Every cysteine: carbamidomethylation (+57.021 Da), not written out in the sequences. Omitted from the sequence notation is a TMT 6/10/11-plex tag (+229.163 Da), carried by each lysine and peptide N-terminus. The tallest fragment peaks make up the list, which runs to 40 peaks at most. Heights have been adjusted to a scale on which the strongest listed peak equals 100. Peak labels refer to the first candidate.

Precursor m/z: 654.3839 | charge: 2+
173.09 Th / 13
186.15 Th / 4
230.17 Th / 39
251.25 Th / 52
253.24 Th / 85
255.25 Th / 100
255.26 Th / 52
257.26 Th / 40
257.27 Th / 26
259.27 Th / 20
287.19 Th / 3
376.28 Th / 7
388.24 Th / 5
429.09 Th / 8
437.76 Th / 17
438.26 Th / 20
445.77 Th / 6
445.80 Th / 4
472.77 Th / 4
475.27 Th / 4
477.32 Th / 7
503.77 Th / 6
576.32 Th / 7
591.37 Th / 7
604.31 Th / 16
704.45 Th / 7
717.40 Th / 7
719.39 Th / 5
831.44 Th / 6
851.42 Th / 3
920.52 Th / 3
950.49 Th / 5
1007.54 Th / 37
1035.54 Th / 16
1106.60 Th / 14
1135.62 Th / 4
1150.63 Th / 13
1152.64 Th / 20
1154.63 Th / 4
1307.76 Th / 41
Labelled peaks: y1 +K (376.28) | y2 +T (477.32) | y3 +N (591.37) | y4 +L (704.45) | y6 +SE (920.52) | b1 +G (287.19) | b2 +T (388.24) | b3 +S (475.27) | b4 +E (604.31) | b5 +L (717.40) | b6 +N (831.44) | a4 (576.32) | precursor (1307.76) | intact tag (230.17)
Assignment: GTSELNTK
Probability: 90%
Modifications: only the fixed ones | Mass error: +2.6 ppm | Precursor neutral mass: 1306.753 Da | Order taken from the database: none

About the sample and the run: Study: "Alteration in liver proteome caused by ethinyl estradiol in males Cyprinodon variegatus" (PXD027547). The material is from Cyprinodon variegatus. Sample details: run type: fraction series; material: liver; sex: male; TMT mix: 5 ethinyl estradiol 100 ng/L pools and 5 solvent control (DMSO) pools; time: 7 days exposure. The peptides result from digestion with trypsin. Spectrometer: LTQ Orbitrap Elite.